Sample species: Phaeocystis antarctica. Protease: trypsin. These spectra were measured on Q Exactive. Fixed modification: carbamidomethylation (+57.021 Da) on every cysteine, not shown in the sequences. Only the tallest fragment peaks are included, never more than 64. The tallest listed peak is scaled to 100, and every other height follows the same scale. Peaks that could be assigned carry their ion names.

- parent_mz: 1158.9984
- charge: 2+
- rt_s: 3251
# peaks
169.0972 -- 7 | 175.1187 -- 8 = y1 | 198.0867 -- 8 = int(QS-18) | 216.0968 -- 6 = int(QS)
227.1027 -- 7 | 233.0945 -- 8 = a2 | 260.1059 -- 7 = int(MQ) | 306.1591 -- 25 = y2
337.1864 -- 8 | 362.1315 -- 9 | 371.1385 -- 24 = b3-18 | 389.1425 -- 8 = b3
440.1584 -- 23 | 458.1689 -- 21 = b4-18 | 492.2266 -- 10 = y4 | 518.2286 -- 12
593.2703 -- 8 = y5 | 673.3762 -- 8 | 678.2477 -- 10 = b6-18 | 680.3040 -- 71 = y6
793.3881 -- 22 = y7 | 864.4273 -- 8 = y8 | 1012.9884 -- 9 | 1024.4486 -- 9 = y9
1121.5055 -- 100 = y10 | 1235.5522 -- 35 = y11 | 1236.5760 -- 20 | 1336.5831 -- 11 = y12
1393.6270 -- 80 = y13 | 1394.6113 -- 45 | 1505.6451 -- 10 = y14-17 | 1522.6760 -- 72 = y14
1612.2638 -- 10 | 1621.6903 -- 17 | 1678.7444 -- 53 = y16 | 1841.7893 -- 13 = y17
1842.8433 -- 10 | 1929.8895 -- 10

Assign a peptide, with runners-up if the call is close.
* EMQSYGVEGTNPCAISTGEMR	confident

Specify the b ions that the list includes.
b3.

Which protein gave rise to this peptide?
Uncharacterized protein (PANT1444_LOCUS19102, A0A7S0I0U9), residues 653 to 673; it is shared, with other genes numbering 1.